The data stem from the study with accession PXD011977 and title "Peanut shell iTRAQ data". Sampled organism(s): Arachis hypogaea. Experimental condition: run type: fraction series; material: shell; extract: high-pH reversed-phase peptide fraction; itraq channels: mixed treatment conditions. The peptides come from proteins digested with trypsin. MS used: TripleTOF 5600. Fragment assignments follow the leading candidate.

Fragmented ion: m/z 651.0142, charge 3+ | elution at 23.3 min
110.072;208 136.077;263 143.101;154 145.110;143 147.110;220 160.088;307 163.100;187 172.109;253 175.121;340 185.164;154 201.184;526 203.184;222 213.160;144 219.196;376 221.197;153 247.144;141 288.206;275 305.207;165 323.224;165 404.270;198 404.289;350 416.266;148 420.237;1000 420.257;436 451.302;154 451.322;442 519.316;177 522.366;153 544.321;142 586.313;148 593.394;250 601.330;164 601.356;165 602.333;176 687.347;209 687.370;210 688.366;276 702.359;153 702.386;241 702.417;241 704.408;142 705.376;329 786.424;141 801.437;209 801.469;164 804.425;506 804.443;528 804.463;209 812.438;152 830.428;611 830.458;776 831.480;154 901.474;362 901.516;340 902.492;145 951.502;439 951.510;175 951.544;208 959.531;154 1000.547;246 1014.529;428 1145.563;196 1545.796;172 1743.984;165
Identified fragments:
| m/z | ion |
|---|---|
| 175.121 | y1 |
| 288.206 | y2 |
| 416.266 | y4 |
| 420.237 | b1 |
| 544.321 | y5 |
| 586.313 | b3-H2O |
| 601.330 | y6 |
| 687.370 | b4-H2O |
| 702.386 | y7 |
| 705.376 | b4 |
| 786.424 | b5-H2O |
| 804.443 | b5 |
| 812.438 | y9-H2O |
| 830.458 | y9 |
| 901.474 | y10 |
| 951.510 | b6 |
| 1000.547 | y11 |
First choice: (+304.21)-DPSTVFVAGATGQAGIR
Certainty: 0.99
Modifications: an iTRAQ 8-plex tag on the N-terminus
Formula: C78[13C]7H139N24[15N]O27
Cleavages seen: 12 of 16
Neutral mass: 1950.021 Da